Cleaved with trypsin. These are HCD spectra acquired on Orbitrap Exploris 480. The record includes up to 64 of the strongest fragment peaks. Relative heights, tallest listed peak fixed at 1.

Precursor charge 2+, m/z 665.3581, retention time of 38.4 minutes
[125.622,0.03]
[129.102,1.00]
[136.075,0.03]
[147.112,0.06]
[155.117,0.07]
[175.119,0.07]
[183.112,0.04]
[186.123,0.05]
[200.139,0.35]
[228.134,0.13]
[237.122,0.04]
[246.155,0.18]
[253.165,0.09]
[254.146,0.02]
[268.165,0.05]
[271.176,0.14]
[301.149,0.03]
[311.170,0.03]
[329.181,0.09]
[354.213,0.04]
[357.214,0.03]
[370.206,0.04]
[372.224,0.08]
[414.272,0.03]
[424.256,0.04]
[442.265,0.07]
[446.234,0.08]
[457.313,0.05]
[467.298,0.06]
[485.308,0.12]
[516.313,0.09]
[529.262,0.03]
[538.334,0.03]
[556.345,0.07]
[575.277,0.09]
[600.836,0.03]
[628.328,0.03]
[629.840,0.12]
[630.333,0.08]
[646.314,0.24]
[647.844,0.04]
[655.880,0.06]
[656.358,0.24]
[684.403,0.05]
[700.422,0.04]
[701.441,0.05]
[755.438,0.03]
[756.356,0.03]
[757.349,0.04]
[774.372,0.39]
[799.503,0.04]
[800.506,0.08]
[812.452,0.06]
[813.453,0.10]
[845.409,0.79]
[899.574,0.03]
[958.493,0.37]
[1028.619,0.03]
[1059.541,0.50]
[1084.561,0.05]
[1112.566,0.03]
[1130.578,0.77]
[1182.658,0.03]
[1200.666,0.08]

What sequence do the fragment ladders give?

Precursor record: m/z 665.3581 | charge 2+ | neutral mass 1328.702 Da.

y series, read from the C-terminus, beginning at water plus a proton (19.018):
y1 175.119: +156.101 = R
y2 246.155: +71.036 = A
y4 446.234: +200.079 = perhaps A + E (order unknown)
y5 575.277: +129.043 = E
y6 646.314: +71.037 = A
y7 774.372: +128.058 = Q
y8 845.409: +71.037 = A
y9 958.493: +113.084 = L/I
y10 1059.541: +101.048 = T
y11 1130.578: +71.037 = A
Remainder from the last y ion to MH+: 199.13 = perhaps A + K (order unknown)

From the N-terminus, the b series, with one proton (1.007) as its origin:
b2 200.139: +199.132 = perhaps A + K (order unknown)
b3 271.176: +71.037 = A
b4 372.224: +101.048 = T
b5 485.308: +113.084 = L/I
b6 556.345: +71.037 = A
b7 684.403: +128.058 = Q
b8 755.438: +71.035 = A
b 1084.561: +329.123 = a stretch of undetermined residues
Subtract the last b ion from the whole peptide (MH+, less water): 227.14 = perhaps A + R, or L/I + N, or Q + V (order unknown)

So far the sequence reads [199.132]ATLAQAE[200.079]AR, with masses in place of the unread parts. L is written for L/I.

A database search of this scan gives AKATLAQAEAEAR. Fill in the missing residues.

199.132 = AK (calculated 199.132)
200.079 = AE (calculated 200.080)
The peptide's calculated mass is 1328.705 Da.

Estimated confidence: 99%
Explained peaks: 175.119 is y1 | 183.112 is b2-NH3 | 200.139 is b2 | 246.155 is y2 | 253.165 is b3-H2O | 254.146 is b3-NH3 | 271.176 is b3 | 354.213 is b4-H2O | 357.214 is internal ATLA | 372.224 is b4 | 414.272 is internal KATL | 446.234 is y4 | 457.313 is a5 | 467.298 is b5-H2O | 485.308 is b5 | 538.334 is b6-H2O | 556.345 is b6 | 575.277 is y5 | 629.840 is y12++ | 646.314 is y6 | 656.358 is precursor-H2O++ | 684.403 is b7 | 755.438 is b8 | 756.356 is y7-H2O | 757.349 is y7-NH3 | 774.372 is y7 | 845.409 is y8 | 958.493 is y9 | 1059.541 is y10 | 1084.561 is b11 | 1112.566 is y11-H2O | 1130.578 is y11
Further peaks fit a co-eluting peptide: KGDEVVALPSGKK [z=2] - 147.112 is y1 | 186.123 is b2 | 301.149 is b3 | 516.313 is y5 | 529.262 is b5 | 628.328 is b6 | 799.503 is y8 | 812.452 is b8